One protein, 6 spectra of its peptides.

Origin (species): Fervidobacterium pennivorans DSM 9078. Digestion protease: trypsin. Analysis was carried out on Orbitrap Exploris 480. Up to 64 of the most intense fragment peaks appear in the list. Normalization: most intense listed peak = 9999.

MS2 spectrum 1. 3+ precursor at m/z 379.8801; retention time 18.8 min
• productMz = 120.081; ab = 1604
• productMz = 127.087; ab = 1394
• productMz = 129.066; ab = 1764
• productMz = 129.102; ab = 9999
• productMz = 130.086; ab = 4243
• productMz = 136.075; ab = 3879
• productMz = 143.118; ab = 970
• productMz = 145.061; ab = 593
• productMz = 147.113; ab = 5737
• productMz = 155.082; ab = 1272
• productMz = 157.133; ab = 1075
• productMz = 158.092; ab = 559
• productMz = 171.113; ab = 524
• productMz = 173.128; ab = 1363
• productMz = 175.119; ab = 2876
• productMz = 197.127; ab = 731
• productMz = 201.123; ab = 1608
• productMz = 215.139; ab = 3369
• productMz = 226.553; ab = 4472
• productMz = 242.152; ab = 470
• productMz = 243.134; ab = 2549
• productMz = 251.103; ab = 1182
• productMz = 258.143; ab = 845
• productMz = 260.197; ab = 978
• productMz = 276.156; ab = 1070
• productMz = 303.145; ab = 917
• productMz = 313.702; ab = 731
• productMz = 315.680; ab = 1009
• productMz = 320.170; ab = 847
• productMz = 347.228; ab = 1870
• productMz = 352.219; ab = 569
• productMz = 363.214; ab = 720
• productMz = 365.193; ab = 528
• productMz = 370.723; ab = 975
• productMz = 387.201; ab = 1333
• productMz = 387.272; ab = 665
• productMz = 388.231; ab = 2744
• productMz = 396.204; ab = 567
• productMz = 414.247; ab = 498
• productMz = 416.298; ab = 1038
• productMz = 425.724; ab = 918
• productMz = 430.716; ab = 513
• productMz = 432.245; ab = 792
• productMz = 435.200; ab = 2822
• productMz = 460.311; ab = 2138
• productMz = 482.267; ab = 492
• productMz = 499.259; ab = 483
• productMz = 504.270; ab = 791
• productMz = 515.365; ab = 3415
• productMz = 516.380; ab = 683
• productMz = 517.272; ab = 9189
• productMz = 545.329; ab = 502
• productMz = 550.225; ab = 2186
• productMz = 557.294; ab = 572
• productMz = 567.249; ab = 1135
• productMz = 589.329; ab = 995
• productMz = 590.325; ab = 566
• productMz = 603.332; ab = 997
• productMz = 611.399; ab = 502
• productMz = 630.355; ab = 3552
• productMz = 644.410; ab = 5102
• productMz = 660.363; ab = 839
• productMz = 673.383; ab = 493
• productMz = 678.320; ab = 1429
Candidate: YRDDKLSIK
Match confidence: 0.99
Alternative assignments: none
Peak identities:
* 129.102 = y1-H2O
* 130.086 = y1-NH3
* 136.075 = imm(Y)
* 147.113 = y1
* 260.197 = y2
* 303.145 = b2-NH3
* 320.170 = b2
* 347.228 = y3
* 352.219 = y6^2
* 387.201 = b6-H2O^2
* 396.204 = b6^2
* 430.716 = b7-H2O^2
* 435.200 = b3
* 460.311 = y4
* 550.225 = b4
* 678.320 = b5

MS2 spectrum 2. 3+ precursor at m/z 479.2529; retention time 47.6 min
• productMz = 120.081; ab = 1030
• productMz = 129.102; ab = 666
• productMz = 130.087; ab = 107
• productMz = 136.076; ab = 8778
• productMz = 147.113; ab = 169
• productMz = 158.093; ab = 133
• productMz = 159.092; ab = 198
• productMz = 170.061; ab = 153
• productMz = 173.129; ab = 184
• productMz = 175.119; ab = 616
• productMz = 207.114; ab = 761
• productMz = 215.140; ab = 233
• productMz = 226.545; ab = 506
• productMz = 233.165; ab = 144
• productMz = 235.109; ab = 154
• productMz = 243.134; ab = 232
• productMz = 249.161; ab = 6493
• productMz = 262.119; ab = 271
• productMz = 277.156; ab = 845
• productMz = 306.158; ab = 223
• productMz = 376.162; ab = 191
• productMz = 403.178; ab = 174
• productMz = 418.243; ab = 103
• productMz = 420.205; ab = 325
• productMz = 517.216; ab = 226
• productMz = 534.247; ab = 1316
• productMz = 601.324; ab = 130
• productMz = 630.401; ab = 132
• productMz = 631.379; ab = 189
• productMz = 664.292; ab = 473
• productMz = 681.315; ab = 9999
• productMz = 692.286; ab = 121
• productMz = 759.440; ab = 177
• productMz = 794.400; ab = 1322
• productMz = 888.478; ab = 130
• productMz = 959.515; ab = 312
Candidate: AYLEAEEVIRDK
Match confidence: 0.99
Alternative assignments: none
Peak identities:
* 129.102 = y1-H2O
* 130.087 = y1-NH3
* 136.076 = imm(Y)
* 147.113 = y1
* 207.114 = a2
* 235.109 = b2
* 418.243 = y3
* 601.324 = y10^2
* 630.401 = y5
* 759.440 = y6
* 888.478 = y7
* 959.515 = y8
Likely also present: YIFNNMR [z=2] - y1 175.119, b2 277.156, y2 306.158, y3 420.205, y4 534.247, y5 681.315, y6 794.400

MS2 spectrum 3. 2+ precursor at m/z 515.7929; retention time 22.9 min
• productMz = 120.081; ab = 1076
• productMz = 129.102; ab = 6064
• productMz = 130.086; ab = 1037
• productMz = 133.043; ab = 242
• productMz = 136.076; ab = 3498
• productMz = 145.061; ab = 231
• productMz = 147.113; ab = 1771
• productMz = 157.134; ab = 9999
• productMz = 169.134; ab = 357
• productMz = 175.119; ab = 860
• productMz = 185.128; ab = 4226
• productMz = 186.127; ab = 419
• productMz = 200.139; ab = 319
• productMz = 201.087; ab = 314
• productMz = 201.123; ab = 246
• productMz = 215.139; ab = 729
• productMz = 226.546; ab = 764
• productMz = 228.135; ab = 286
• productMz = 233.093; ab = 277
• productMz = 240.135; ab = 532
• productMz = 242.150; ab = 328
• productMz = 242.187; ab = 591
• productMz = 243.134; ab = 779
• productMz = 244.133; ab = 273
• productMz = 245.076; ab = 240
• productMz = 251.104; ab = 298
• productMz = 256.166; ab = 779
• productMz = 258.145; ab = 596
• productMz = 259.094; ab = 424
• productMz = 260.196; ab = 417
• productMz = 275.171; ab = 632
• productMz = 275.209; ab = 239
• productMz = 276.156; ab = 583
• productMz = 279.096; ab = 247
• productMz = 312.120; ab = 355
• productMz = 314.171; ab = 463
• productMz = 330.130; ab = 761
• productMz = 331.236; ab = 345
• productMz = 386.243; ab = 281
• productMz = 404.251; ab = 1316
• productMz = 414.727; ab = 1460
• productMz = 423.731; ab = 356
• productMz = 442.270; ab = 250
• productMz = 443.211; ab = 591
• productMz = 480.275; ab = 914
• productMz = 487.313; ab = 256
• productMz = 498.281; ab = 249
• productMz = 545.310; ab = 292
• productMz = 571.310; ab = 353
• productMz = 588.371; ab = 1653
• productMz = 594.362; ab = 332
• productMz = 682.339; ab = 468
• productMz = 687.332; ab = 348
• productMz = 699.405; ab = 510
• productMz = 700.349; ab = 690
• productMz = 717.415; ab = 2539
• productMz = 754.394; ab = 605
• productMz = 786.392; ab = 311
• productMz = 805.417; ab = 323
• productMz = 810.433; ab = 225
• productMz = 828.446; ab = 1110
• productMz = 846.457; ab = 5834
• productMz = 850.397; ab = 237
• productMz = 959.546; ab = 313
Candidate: ALEEALKEK
Match confidence: 0.99
Alternative assignments: none
Peak identities:
* 129.102 = y1-H2O
* 130.086 = y1-NH3
* 147.113 = y1
* 157.134 = a2
* 185.128 = b2
* 201.087 = internal-EA
* 215.139 = internal-LE-CO
* 242.187 = internal-LK
* 243.134 = internal-LE
* 258.145 = y2-H2O
* 259.094 = internal-EE
* 276.156 = y2
* 312.120 = internal-EEA-H2O
* 314.171 = b3
* 330.130 = internal-EEA
* 386.243 = y3-H2O
* 404.251 = y3
* 414.727 = y7-H2O^2
* 423.731 = y7^2
* 442.270 = internal-EALK
* 443.211 = b4
* 480.275 = y8^2
* 588.371 = y5
* 699.405 = y6-H2O
* 717.415 = y6
* 828.446 = y7-H2O
* 846.457 = y7
* 959.546 = y8

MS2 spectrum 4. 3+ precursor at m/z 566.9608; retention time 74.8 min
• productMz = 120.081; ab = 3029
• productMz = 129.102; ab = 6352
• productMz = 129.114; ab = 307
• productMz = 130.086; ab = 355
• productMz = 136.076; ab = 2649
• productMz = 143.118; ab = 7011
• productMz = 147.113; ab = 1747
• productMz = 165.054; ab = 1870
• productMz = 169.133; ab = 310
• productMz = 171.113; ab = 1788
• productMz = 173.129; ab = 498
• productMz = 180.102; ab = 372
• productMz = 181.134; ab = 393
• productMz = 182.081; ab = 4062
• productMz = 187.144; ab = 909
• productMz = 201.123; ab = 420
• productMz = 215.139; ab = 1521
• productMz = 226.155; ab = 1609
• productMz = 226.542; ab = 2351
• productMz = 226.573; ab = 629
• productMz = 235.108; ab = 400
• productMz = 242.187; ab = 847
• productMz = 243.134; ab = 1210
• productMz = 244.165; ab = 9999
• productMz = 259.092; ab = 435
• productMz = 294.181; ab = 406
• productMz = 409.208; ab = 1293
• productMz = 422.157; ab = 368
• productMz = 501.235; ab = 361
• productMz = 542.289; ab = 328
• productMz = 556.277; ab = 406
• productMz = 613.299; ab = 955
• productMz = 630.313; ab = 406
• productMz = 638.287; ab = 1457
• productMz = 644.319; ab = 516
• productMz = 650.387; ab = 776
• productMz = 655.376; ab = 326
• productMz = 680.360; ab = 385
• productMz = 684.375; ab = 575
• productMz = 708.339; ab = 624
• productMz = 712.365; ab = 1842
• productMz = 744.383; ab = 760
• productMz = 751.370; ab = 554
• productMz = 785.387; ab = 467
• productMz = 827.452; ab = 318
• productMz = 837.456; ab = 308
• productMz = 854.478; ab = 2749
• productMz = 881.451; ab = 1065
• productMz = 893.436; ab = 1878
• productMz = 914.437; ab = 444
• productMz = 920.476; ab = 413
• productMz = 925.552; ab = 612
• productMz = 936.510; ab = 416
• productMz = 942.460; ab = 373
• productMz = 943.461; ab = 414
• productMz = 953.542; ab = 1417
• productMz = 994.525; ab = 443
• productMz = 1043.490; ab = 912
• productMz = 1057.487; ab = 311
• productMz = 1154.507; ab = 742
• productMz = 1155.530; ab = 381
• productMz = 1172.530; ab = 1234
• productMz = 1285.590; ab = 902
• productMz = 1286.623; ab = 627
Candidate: GIIEEYLHSQGIDPK
Match confidence: 0.99
Alternative assignments: none
Peak identities:
* 129.102 = y1-H2O
* 130.086 = y1-NH3
* 136.076 = imm(Y)
* 143.118 = a2
* 147.113 = y1
* 171.113 = b2
* 180.102 = y3^2
* 226.155 = y2-H2O
* 244.165 = y2
* 422.157 = internal-EEY
* 542.289 = b5
* 708.339 = y12^2
* 744.383 = y7
* 881.451 = y8
* 994.525 = y9
* 1286.623 = y11

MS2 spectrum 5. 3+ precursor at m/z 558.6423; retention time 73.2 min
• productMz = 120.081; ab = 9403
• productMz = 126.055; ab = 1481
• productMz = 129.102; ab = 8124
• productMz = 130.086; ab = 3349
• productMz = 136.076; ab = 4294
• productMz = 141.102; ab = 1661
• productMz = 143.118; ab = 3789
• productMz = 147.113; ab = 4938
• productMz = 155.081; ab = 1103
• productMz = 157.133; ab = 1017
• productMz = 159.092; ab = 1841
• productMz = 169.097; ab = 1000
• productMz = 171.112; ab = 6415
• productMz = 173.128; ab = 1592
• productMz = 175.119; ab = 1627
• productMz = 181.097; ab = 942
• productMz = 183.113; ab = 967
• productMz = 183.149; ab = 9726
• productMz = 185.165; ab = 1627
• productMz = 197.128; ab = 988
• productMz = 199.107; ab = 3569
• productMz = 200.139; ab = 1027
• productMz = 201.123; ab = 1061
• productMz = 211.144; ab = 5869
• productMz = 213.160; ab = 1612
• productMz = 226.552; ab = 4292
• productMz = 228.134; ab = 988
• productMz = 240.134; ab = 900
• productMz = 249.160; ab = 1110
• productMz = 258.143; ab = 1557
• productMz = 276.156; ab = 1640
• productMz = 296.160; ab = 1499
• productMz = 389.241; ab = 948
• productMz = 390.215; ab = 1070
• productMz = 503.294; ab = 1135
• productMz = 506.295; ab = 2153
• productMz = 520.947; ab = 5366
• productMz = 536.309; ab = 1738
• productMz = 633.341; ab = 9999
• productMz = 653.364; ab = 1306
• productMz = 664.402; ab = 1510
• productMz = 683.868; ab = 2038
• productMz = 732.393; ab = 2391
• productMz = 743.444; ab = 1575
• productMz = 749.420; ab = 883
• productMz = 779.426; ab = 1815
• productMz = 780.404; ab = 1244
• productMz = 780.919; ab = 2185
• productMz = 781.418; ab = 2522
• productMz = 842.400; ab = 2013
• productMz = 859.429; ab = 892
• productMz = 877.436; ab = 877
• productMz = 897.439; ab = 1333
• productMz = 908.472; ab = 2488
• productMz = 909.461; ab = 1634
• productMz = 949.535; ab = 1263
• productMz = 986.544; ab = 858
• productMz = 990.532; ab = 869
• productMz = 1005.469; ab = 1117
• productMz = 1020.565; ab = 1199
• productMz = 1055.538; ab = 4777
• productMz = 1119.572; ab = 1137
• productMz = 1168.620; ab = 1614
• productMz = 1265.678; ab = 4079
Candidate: IPPTPLFEDKFLEK
Match confidence: 0.99
Alternative assignments: none
Peak identities:
* 120.081 = imm(F)
* 129.102 = y1-H2O
* 130.086 = y1-NH3
* 147.113 = y1
* 171.112 = internal-PT-CO
* 181.097 = internal-PT-H2O
* 183.149 = a2
* 199.107 = internal-PT
* 211.144 = b2
* 258.143 = y2-H2O
* 276.156 = y2
* 296.160 = internal-PPT
* 389.241 = y3
* 390.215 = y6^2
* 506.295 = b5
* 520.947 = y13^3
* 536.309 = y4
* 633.341 = y10^2
* 653.364 = internal-PPTPLF
* 664.402 = y5
* 683.868 = y11^2
* 732.393 = y12^2
* 779.426 = y6
* 780.919 = y13^2
* 781.418 = y13^2 iso1
* 908.472 = y7
* 1055.538 = y8
* 1168.620 = y9
* 1265.678 = y10

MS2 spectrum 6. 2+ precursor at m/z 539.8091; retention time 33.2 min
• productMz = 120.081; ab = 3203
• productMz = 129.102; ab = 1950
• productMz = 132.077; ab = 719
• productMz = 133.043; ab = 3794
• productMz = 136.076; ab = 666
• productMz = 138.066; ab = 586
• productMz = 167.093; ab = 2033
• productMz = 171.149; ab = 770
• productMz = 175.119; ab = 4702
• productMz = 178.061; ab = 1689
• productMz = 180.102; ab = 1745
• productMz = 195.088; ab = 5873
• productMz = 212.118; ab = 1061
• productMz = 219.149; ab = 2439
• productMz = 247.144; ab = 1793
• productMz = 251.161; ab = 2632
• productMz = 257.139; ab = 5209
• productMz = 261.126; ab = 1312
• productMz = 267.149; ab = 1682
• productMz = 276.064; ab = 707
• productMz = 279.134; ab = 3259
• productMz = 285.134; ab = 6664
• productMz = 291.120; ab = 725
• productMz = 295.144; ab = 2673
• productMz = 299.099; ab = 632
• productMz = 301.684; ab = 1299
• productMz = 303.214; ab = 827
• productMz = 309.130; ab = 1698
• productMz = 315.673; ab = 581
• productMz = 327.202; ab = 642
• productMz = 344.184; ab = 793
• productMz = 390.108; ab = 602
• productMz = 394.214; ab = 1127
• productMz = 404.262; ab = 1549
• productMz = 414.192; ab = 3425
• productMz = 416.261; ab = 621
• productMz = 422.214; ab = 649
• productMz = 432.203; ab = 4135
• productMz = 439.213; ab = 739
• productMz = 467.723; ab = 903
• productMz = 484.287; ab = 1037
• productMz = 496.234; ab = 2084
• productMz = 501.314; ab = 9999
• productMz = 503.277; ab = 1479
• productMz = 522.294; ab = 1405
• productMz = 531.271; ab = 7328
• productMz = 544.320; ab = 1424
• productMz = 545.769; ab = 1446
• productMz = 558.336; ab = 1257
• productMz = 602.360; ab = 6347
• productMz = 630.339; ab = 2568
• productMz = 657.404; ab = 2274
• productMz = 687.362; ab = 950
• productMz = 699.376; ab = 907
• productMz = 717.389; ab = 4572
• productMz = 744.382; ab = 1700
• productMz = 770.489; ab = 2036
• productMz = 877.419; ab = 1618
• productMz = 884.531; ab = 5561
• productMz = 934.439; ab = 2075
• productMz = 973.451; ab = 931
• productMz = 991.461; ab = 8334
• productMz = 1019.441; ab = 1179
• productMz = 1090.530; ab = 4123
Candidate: GHNLLQAVAR
Match confidence: 0.99
Alternative assignments: none
Peak identities:
* 167.093 = a2
* 175.119 = y1
* 195.088 = b2
* 291.120 = b3-H2O
* 309.130 = b3
* 416.261 = y4
* 422.214 = b4
* 544.320 = y5
* 657.404 = y6
* 770.489 = y7
* 884.531 = y8

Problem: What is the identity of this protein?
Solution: Type I restriction enzyme endonuclease subunit (Ferpe_0555, H9UAZ7).

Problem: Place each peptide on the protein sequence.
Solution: AYLEAEEVIRDK (533-544), ALEEALKEK (579-587), GHNLLQAVAR (684-693), YRDDKLSIK (825-833), GIIEEYLHSQGIDPK (841-855), IPPTPLFEDKFLEK (856-869).

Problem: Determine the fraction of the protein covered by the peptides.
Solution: They cover 6% of the protein, 69 of its 1068 residues.